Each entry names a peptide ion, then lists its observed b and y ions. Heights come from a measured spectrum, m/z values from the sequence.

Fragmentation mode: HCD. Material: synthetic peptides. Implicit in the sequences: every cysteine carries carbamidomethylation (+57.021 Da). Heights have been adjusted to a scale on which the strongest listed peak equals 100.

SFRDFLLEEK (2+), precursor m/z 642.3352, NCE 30
147.1128 : 36% <y1>
235.1077 : 3% <b2>
276.1554 : 55% <y2>
383.6978 : 3% <b6 2+>
391.2088 : 5% <b3>
405.1980 : 15% <y3>
440.2398 : 4% <b7 2+>
504.7611 : 4% <b8 2+>
506.2358 : 12% <b4>
518.2820 : 13% <y4>
525.2849 : 1% <y8 2+>
598.8192 : 2% <y9 2+>
631.3661 : 3% <y5>
653.3042 : 9% <b5>
766.3882 : 39% <b6>
778.4345 : 8% <y6>
879.4723 : 55% <b7>
893.4615 : 5% <y7>
1008.5149 : 100% <b8>
1137.5575 : 50% <b9>

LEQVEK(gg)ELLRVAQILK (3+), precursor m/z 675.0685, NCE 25
147.1128 : 4% <y1>
243.1339 : 30% <b2>
260.1969 : 3% <y2>
371.1925 : 20% <b3>
414.2767 : 2% <y7 2+>
470.2609 : 6% <b4>
470.8188 : 3% <y8 2+>
527.3608 : 5% <y9 2+>
572.3766 : 1% <y5>
591.8821 : 6% <y10 2+>
599.3035 : 3% <b5>
676.8802 : 1% <b10 2+>
712.9510 : 20% <y11 2+>
761.9330 : 2% <b12 2+>
777.4723 : 49% <y12 2+>
825.9623 : 5% <b13 2+>
827.0065 : 61% <y13 2+>
841.4414 : 1% <b6>
882.5043 : 23% <b14 2+>
891.0358 : 100% <y14 2+>
939.0464 : 3% <b15 2+>
955.5571 : 15% <y15 2+>
1083.5681 : 2% <b8>

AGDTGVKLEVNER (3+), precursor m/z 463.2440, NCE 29
129.0659 : 29% <b2>
175.1190 : 19% <y1>
244.0928 : 16% <b3>
304.1616 : 3% <y2>
345.1405 : 4% <b4>
418.2045 : 17% <y3>
436.2296 : 1% <b9 2+>
444.2509 : 28% <y7 2+>
485.7638 : 4% <b10 2+>
493.7851 : 6% <y8 2+>
517.2729 : 22% <y4>
522.2958 : 39% <y9 2+>
572.8196 : 68% <y10 2+>
629.3253 : 3% <b7>
630.3331 : 50% <y11 2+>
646.3155 : 38% <y5>
658.8439 : 100% <y12 2+>
742.4094 : 4% <b8>
759.3995 : 49% <y6>
871.4520 : 4% <b9>
887.4945 : 29% <y7>

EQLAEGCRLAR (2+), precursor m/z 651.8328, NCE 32
175.1190 : 100% <y1>
246.1561 : 13% <y2>
258.1085 : 82% <b2>
359.2401 : 17% <y3>
366.7003 : 88% <y6 2+>
371.1925 : 24% <b3>
431.2216 : 6% <y7 2+>
442.2296 : 6% <b4>
466.7402 : 14% <y8 2+>
515.3412 : 2% <y4>
523.2822 : 25% <y9 2+>
571.2722 : 5% <b5>
587.3115 : 94% <y10 2+>
732.3934 : 16% <y6>
861.4360 : 7% <y7>
932.4731 : 10% <y8>
944.4254 : 7% <b8>
1045.5571 : 8% <y9>
1057.5095 : 6% <b9>
1128.5466 : 33% <b10>

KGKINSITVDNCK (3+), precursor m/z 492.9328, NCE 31
147.1128 : 15% <y1>
186.1237 : 5% <b2>
307.1435 : 16% <y2>
314.2187 : 4% <b3>
314.6925 : 2% <b6 2+>
318.1445 : 3% <y5 2+>
368.6683 : 3% <y6 2+>
371.2345 : 3% <b7 2+>
421.1864 : 21% <y3>
421.7584 : 2% <b8 2+>
427.3027 : 1% <b4>
536.2133 : 55% <y4>
541.3456 : 6% <b5>
628.3777 : 16% <b6>
635.2817 : 40% <y5>
665.8428 : 2% <b12 2+>
674.8481 : 5% <y12 2+>
736.3294 : 100% <y6>
741.4617 : 8% <b7>
842.5094 : 3% <b8>
849.4135 : 4% <y7>
936.4455 : 2% <y8>

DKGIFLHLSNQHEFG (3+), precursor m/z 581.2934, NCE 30
223.1077 : 35% <y2>
244.1292 : 30% <b2>
301.1506 : 6% <b3>
352.1503 : 3% <y3>
406.2267 : 40% <b7 2+>
414.2347 : 5% <b4>
462.7687 : 8% <b8 2+>
489.2092 : 14% <y4>
534.7465 : 20% <y9 2+>
561.3031 : 11% <b5>
563.3062 : 5% <b10 2+>
591.2885 : 5% <y10 2+>
627.3355 : 18% <b11 2+>
664.8228 : 24% <y11 2+>
674.3872 : 28% <b6>
695.8649 : 17% <b12 2+>
721.3647 : 12% <y12 2+>
731.3107 : 11% <y6>
749.8755 : 100% <y13 2+>
760.3862 : 18% <b13 2+>
811.4461 : 12% <b7>
818.3428 : 45% <y7>
931.4268 : 27% <y8>
1011.5622 : 6% <b9>
1068.4857 : 13% <y9>
1253.6637 : 3% <b11>

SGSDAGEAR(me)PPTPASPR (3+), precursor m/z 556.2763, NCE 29
145.0608 : 8% <b2>
232.0928 : 4% <b3>
264.1505 : 2% <y5 2+>
347.1198 : 6% <b4>
411.7271 : 3% <y8 2+>
418.1569 : 3% <b5>
496.7854 : 5% <y9 2+>
527.2936 : 5% <y5>
532.3040 : 28% <y10 2+>
596.8253 : 13% <y11 2+>
625.3360 : 100% <y12 2+>
660.8546 : 53% <y13 2+>
718.3680 : 33% <y14 2+>
725.3940 : 1% <y7>
761.8840 : 18% <y15 2+>
790.3948 : 6% <y16 2+>
822.4468 : 5% <y8>

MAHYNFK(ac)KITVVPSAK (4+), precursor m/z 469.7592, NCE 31
147.1128 : 13% <y1>
201.6210 : 25% <y4 2+>
218.1499 : 19% <y2>
251.1552 : 2% <y5 2+>
305.1819 : 28% <y3>
340.1438 : 15% <b3>
402.2347 : 100% <y4>
501.3031 : 8% <y5>
503.2071 : 5% <b4>
531.7631 : 3% <b8 2+>
588.3051 : 9% <b9 2+>
600.3715 : 1% <y6>
617.2501 : 4% <b5>
638.8290 : 16% <b10 2+>
688.3632 : 9% <b11 2+>
701.4192 : 4% <y7>
764.3185 : 6% <b6>
934.4240 : 26% <b7>
1062.5189 : 7% <b8>